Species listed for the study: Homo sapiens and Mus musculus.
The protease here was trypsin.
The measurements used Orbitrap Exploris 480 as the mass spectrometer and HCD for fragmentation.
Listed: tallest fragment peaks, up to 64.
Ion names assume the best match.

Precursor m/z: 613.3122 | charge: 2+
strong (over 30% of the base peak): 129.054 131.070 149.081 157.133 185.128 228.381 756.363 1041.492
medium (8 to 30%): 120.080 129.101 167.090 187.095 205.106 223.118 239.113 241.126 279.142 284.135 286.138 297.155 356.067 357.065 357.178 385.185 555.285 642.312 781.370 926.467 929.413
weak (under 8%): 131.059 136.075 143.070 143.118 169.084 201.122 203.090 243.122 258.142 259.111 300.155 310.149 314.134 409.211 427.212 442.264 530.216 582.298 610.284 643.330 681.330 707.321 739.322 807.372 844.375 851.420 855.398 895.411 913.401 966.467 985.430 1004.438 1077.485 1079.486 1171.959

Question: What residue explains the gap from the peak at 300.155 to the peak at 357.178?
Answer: It works out to 57.023, which fits glycine (G) (residue mass 57.021).

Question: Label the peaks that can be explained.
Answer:
284.135: y3+ +HAG
385.185: y4+ +T
555.285: y6+ +GI
756.363: y8+ +NS
926.467: y10+ +GI
1041.492: y11+ +D
185.128: b2+ +AL
300.155: b3+ +D
357.178: b4+ +G
157.133: a2+
258.142: int SGI
286.138: int LDG
310.149: int THA

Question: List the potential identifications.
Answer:
* ALDGINSGITHAG 99%

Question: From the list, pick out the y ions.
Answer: y3, y4, y6, y8, y10 and y11.